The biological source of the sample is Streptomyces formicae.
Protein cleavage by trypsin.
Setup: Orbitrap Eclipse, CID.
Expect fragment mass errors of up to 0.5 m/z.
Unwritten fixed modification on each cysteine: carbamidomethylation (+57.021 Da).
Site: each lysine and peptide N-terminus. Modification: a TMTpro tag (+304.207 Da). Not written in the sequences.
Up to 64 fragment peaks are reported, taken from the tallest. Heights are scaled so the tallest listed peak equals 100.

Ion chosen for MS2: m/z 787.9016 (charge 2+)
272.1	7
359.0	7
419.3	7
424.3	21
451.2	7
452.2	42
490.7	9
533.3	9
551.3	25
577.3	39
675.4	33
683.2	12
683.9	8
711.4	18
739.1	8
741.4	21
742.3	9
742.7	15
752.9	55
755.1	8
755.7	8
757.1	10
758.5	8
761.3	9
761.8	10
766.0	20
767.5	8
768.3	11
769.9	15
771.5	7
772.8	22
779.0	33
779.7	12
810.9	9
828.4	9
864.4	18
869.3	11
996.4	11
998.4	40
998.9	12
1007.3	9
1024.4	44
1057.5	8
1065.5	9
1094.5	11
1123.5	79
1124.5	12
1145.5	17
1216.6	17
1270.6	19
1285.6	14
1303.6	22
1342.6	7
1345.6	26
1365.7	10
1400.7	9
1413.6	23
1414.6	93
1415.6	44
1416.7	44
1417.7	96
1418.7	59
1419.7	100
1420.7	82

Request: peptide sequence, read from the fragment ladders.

The neutral mass calculated from the precursor m/z 787.9016 and charge 2+ is 1573.789 Da.

y series from the C-terminal end, starting value H2O + H+ (19.018):
y2 272.1: +253.1 = tentatively P + R, order unknown
y3 359.0: +86.9 = S
y5 577.3: +218.3 = tentatively A + F, or A + M(+15.99), or M + S, order unknown
y? 864.4: +287.1 = tentatively M + R, or T + W, order unknown
y? 1024.4: +160.0 = C(+57.02)
y? 1123.5: +99.1 = V
What remains between the final y ion and the whole peptide (MH+)? 451.3 = F with the terminal +304.21

b fragments, read from the N-terminus, starting with one proton (1.007):
b1 452.2: +451.2 = F with the terminal +304.21
b2 551.3: +99.1 = V
b3 711.4: +160.1 = C(+57.02)
b4 768.3: +56.9 = G
b5 869.3: +101.0 = T
b6 998.4: +129.1 = E
b7 1145.5: +147.1 = F
b8 1216.6: +71.1 = A
b9 1303.6: +87.0 = S
b10 1400.7: +97.1 = P
Remainder from the last b ion to MH+ minus water: 156.1 = R

matched_peptide = FVCGTEFASPR; calculated_mass = 1573.788 Da.

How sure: near certain, 99%
Annotation: 272.1 y2; 359.0 y3; 424.3 a1; 452.2 b1; 533.3 b2-H2O; 551.3 b2; 577.3 y5; 683.2 a3; 711.4 b3; 768.3 b4; 779.0 prec-H2O²⁺; 864.4 y8; 869.3 b5; 998.4 b6; 1024.4 y9; 1123.5 y10; 1124.5 y10 M+1; 1145.5 b7; 1216.6 b8; 1285.6 b9-H2O; 1303.6 b9; 1400.7 b10